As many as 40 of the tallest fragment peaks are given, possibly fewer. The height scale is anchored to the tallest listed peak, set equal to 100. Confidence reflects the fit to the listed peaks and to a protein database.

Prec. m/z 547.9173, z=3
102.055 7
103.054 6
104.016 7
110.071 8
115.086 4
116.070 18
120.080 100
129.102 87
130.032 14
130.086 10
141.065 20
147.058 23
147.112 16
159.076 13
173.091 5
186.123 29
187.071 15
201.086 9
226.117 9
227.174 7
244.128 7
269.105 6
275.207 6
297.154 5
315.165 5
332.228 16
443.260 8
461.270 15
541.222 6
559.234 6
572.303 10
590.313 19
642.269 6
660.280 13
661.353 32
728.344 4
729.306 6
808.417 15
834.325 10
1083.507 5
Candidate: ADDKETC(pam)FAEEGKK
Chance of being right: 0.90
Mass error: -3.1 ppm; Bond coverage: 10 of 13; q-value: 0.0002; Taxon: Homo sapiens
Labelled peaks:
102.055 7 immonium E
103.054 6 ?
104.016 7 ?
110.071 8 ?
115.086 4 ?
116.070 18 ?
120.080 100 immonium F
129.102 87 y1-H2O
130.032 14 ?
130.086 10 y1-NH3
141.065 20 ?
147.058 23 ?
147.112 16 y1
159.076 13 a2
173.091 5 internal AE-CO
186.123 29 internal GK
187.071 15 b2
201.086 9 internal AE
226.117 9 ?
227.174 7 ?
244.128 7 internal DK
269.105 6 ?
275.207 6 y2
297.154 5 internal EGK-H2O
315.165 5 internal EGK
332.228 16 y3
443.260 8 y4-H2O
461.270 15 y4
541.222 6 b5-H2O
559.234 6 b5
572.303 10 y5-H2O
590.313 19 y5
642.269 6 b6-H2O
660.280 13 b6
661.353 32 y6
728.344 4 y12^2
729.306 6 ?
808.417 15 y7
834.325 10 b7
1083.507 5 y9

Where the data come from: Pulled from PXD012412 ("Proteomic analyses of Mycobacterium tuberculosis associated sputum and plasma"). Species in the dataset: Mycobacterium tuberculosis and Homo sapiens. The sample was digested using trypsin. The fragmentation method was HCD, and the measurements were made on Q Exactive.